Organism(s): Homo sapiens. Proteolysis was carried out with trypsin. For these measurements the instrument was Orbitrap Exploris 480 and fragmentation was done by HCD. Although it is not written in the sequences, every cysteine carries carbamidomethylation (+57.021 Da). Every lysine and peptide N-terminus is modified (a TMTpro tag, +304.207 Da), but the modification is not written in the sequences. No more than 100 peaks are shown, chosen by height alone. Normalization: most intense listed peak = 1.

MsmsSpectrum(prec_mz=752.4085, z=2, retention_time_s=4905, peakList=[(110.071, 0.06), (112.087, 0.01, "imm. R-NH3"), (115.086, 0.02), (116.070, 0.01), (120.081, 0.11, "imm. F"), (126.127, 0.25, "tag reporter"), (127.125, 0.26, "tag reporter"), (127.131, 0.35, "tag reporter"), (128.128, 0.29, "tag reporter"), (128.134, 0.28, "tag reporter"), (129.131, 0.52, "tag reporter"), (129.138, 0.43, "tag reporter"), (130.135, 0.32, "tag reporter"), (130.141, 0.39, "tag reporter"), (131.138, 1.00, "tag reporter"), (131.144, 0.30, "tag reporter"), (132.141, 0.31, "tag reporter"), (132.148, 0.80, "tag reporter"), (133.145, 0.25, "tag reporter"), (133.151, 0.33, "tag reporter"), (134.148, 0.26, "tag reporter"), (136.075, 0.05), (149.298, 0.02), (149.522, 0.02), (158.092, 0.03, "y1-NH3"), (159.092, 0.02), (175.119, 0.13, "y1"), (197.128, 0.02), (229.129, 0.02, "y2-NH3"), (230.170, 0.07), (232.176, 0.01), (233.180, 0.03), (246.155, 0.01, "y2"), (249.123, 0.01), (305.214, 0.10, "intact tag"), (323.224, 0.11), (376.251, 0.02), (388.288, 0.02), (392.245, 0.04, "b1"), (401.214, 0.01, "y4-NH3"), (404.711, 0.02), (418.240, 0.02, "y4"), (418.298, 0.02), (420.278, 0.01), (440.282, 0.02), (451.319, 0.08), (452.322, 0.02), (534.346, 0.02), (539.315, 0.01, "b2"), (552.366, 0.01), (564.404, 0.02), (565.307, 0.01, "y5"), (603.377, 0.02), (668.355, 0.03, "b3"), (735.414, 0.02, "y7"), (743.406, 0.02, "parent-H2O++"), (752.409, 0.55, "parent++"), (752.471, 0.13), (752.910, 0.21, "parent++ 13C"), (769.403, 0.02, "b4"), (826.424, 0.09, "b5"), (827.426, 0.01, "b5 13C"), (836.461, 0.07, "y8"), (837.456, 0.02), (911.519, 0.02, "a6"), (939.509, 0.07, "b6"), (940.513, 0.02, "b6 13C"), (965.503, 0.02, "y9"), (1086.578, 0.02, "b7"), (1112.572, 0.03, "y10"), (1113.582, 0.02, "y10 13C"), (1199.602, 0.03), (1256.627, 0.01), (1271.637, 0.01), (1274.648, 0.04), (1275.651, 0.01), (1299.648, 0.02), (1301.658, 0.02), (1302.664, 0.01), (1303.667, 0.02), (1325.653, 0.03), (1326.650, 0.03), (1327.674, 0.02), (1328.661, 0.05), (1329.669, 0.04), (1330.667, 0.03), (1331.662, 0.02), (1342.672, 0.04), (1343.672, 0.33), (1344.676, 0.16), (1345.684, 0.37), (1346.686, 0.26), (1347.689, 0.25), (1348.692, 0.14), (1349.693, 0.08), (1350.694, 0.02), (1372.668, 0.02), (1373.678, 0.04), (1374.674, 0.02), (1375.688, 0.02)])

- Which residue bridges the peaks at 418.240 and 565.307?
  Gap of 147.067 observed, consistent with residue mass 147.068 for phenylalanine (F).

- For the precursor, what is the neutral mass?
  Result 1502.802 Da; calc: (m/z − 1.00728) × 2.

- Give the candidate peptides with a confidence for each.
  {"SFQ[+0.9840]TGLFTAAR": 0.99}

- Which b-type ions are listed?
  b1, b2, b3, b4, b5, b6 and b7.